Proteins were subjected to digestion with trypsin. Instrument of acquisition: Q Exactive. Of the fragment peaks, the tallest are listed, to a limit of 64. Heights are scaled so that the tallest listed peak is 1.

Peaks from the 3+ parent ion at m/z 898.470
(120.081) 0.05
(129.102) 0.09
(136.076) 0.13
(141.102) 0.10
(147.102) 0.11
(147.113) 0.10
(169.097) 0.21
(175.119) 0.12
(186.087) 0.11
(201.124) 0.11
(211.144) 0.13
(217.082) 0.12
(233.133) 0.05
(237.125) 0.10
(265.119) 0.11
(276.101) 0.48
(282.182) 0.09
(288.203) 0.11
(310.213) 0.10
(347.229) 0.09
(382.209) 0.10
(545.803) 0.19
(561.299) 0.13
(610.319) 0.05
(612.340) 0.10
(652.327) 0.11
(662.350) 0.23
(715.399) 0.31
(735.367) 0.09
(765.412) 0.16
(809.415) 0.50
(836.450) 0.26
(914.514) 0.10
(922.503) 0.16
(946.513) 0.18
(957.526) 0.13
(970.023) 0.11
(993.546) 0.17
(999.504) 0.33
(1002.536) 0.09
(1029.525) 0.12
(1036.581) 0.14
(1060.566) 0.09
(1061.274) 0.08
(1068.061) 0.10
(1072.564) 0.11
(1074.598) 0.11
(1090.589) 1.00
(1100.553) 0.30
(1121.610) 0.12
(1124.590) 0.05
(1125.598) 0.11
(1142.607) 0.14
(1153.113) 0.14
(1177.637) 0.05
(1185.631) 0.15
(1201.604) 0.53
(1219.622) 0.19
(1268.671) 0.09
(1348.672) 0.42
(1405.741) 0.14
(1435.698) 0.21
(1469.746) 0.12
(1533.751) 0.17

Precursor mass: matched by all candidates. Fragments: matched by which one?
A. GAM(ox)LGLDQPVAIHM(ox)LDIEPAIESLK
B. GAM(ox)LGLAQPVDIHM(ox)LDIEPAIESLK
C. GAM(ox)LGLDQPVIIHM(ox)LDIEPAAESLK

C. b and y ions matched: 7 for A, 6 for B and 13 for C.

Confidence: secure
Identified fragments: 276.101 = b3, 715.399 = y7, 1100.553 = b21-18(2+), 946.513 = y17(2+), 1185.631 = y11, 1153.113 = y21(2+), 1405.741 = y13-64, 957.526 = y9, 1029.525 = b19-18(2+), 1469.746 = y13, 1072.564 = y10, 914.514 = y17-64(2+), 147.113 = y1, 382.209 = b5-64, 1068.061 = y19(2+), 310.213 = PVI internal, 735.367 = y13(2+), 347.229 = y3, 129.102 = y1-18, 1268.671 = y12-64, 610.319 = b7-64, 1124.590 = y20(2+)
Looks chimeric with: YTGQFTTYALC(cam)GFIR/2 at m/z 899.43, with 175.119 = y1, 265.119 = b2, 288.203 = y2, 652.327 = y5, 765.412 = y6, 836.450 = y7, 999.504 = y8, 1201.604 = y10, 1348.672 = y11, 1533.751 = y13